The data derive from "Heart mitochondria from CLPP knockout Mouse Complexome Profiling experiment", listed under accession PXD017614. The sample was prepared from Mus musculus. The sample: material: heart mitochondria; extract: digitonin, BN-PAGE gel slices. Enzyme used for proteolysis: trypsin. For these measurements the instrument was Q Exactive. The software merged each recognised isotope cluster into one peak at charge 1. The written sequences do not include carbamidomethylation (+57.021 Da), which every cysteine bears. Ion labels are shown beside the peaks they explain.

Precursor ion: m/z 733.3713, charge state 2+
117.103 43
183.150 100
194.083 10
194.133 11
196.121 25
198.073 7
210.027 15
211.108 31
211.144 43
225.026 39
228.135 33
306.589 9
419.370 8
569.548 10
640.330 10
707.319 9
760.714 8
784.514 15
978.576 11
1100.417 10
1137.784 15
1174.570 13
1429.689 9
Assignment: none found